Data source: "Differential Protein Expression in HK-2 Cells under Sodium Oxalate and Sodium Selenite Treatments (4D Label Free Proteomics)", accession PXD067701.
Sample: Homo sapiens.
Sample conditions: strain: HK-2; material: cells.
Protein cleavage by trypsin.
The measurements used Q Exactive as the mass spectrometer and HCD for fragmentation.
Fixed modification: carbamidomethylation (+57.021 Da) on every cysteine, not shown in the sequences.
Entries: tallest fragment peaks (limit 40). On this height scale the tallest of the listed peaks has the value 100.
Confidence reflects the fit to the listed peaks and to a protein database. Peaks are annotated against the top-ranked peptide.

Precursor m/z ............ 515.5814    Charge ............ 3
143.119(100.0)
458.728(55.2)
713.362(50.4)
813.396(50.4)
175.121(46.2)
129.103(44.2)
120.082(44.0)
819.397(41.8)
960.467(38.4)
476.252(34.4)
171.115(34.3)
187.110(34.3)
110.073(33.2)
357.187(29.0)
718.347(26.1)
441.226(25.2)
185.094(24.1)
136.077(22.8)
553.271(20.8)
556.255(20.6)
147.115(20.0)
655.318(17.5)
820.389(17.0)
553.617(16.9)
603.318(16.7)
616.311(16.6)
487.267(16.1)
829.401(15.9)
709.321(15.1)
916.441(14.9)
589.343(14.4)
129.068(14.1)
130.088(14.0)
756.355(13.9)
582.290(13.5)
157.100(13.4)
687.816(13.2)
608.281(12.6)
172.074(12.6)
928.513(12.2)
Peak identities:
110.073 → H immonium
120.082 → F immonium
129.103 → internal-VG-CO
143.119 → a2
157.100 → internal-VG
171.115 → b2
172.074 → internal-GN
175.121 → y1
441.226 → y3
556.255 → y4
655.318 → y5
687.816 → y12(2+)
813.396 → y7
960.467 → y8
ID: AVGNNEFGTVDHER
ID confidence: 99%
Next best: -
Theoretical neutral mass: 1543.7015 Da
Precursor error: +13.5 ppm
Explained intensity: 46%
Bond coverage: 7 of 13
Organism: Homo sapiens
Observed mass: 1543.722 Da
Termini: one end was not made by the enzyme